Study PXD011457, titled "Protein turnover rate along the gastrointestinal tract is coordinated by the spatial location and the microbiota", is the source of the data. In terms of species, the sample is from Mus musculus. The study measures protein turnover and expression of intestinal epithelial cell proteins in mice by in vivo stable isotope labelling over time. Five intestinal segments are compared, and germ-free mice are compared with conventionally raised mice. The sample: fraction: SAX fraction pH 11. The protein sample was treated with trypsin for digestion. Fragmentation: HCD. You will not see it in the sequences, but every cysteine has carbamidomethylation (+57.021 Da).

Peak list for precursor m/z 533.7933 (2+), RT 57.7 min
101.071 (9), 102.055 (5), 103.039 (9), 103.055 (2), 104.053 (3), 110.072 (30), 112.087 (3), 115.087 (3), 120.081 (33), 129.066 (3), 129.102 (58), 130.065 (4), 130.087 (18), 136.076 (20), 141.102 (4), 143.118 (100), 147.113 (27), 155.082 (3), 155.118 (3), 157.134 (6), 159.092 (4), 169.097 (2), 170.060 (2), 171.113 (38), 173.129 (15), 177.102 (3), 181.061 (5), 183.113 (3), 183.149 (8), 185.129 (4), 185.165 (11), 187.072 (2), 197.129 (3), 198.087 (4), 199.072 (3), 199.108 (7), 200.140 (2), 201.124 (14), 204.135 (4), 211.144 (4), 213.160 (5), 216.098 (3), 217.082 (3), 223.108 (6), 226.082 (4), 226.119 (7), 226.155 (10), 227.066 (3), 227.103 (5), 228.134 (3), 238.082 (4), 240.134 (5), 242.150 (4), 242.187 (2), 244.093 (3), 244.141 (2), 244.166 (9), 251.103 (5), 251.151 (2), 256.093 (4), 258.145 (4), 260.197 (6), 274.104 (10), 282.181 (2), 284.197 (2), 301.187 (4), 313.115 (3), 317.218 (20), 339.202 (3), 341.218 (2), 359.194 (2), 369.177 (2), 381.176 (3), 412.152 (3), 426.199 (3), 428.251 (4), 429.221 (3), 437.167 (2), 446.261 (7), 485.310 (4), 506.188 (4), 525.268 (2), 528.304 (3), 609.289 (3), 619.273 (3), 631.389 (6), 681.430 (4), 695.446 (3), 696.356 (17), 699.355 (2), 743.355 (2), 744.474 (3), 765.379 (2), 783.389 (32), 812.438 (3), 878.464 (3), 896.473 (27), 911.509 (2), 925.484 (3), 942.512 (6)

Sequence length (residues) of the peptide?
It has 10 residues.

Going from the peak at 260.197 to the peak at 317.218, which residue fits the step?
Difference 57.021, in line with glycine (G) (residue mass 57.021).

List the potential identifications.
AVLSYSEGLK - 99%

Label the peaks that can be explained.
{"immonium E": 102.055, "y1-H2O": 129.102, "y1-NH3": 130.087, "immonium Y": 136.076, "a2": 143.118, "y1": 147.113, "b2": 171.113, "int LS-CO": 173.129, "int LS-H2O": 183.113, "int VL-CO": 185.165, "int EG": 187.072, "int SE-H2O": 199.072, "int LS": 201.124, "int VL": 213.160, "int SE": 217.082, "int SY-CO": 223.108, "y2-H2O": 242.187, "int SY": 251.103, "int SEG-H2O": 256.093, "y5-H2O++": 258.145, "y2": 260.197, "int SEG": 274.104, "b3": 284.197, "y3": 317.218, "y4-H2O": 428.251, "int YSEG": 437.167, "y4": 446.261, "y6": 696.356, "y7-H2O": 765.379, "y7": 783.389, "y8-H2O": 878.464, "y8": 896.473}
Looks chimeric with: LAGEKDELLSQIRK (3+, m/z 533.97): b2 185.129, b3 242.150, y5 631.389, b7 743.355, y6 744.474